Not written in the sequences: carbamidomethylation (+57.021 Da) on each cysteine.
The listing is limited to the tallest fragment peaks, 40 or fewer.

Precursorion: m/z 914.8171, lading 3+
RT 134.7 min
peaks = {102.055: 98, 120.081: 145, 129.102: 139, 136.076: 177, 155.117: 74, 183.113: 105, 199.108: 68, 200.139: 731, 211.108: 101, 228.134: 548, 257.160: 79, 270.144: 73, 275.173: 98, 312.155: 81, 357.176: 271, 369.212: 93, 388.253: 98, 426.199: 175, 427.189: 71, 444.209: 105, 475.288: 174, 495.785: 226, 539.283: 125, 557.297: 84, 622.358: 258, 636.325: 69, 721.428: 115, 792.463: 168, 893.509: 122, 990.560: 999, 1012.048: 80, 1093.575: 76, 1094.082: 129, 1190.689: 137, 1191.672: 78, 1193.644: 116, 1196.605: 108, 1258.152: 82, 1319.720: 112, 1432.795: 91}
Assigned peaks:
| m/z | ion |
|---|---|
| 275.173 | y2 |
| 388.253 | y3 |
| 475.288 | y4 |
| 622.358 | y5 |
| 721.428 | y6 |
| 792.463 | y7 |
| 893.509 | y8 |
| 990.560 | y9 |
| 495.785 | y9^2 |
| 1190.689 | y11 |
| 1319.720 | y12 |
| 1432.795 | y13 |
| 1012.048 | y18^2 |
| 1093.575 | y19^2 |
| 1193.644 | y21^2 |
| 1258.152 | y22^2 |
| 228.134 | b2 |
| 357.176 | b3 |
| 444.209 | b4 |
| 557.297 | b5 |
| 129.102 | y1-H2O |
| 257.160 | y2-H2O |
| 211.108 | b2-NH3 |
| 426.199 | b4-H2O |
| 427.189 | b4-NH3 |
| 539.283 | b5-H2O |
| 200.139 | a2 |
| 199.108 | internal-PT |
| 270.144 | internal-PTA |
| 369.212 | internal-PTAV |
| 102.055 | E immonium |
| 120.081 | F immonium |
| 136.076 | Y immonium |
| 1094.082 | y19^2 M+1 |
Suggested sequence: NLESLYFSNNKLESLPTAVFSLQK
Estimated confidence: 0.99
PTMs: none
Explained intensity: 92%
Neutral mass: 2741.429 Da
Stretches of unproven order: N1-L2, F7-K11, S14-L15, Q23-K24

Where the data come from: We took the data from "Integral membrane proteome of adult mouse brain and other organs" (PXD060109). Species sampled: Mus musculus. The enzyme used for digestion was trypsin.